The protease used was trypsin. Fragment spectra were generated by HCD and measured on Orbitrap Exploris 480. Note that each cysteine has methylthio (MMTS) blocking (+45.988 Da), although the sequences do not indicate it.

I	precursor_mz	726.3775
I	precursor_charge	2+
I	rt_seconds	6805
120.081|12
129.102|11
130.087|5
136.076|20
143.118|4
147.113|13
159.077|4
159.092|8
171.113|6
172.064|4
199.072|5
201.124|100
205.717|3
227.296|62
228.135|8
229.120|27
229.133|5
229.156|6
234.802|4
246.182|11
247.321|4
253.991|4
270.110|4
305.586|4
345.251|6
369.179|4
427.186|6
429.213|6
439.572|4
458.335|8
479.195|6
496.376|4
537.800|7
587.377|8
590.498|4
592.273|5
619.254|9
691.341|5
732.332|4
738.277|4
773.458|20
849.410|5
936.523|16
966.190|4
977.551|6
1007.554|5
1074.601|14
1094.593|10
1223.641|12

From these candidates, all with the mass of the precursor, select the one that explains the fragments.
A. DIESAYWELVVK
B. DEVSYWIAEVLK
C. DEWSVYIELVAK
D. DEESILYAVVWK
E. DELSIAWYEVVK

A. Totals of matched b and y ions: 11 for A, 1 for B, 1 for C, 1 for D and 5 for E.

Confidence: 0.99
Explained peaks:
147.113 → y1
246.182 → y2
345.251 → y3
458.335 → y4
587.377 → y5
773.458 → y6
936.523 → y7
1007.554 → y8
1094.593 → y9
1223.641 → y10
229.120 → b2
129.102 → y1-H2O
130.087 → y1-NH3
229.156 → y2-NH3
427.186 → b4-H2O
201.124 → a2
159.077 → SA internal
429.213 → WEL internal
479.195 → YWE internal
136.076 → imm Y
159.092 → imm W